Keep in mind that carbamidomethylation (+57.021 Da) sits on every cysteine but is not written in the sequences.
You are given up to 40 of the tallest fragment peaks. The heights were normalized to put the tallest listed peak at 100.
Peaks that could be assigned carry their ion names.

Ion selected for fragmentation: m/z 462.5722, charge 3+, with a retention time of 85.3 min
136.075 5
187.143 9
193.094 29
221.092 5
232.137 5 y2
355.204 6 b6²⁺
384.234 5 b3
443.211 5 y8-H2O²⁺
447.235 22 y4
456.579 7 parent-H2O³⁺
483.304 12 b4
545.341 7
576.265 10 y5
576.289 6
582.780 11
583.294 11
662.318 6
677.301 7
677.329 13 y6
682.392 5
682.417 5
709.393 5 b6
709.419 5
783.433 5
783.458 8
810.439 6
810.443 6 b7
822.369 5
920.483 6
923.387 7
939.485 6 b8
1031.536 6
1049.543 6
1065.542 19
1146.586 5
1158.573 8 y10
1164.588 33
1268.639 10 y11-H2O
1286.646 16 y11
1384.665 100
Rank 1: VQRVPETESQGR 99%
Mods: none
Molecular formula: C56H96N20O21
Monoisotopic mass: 1384.7059 Da
Mass error: -8.0 ppm
Intensity explained: 30%
Cleavages seen: 8 of 11
From protein: Peptide chain release factor 1 (prfA, P55998)
Residues: 183-194
Observed mass: 1384.695 Da
Order taken from the database: P5-E6, S9-Q10, G11-R12

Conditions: Experimental condition: organism: Helicobacter pylori. Digestion of the proteins employed trypsin.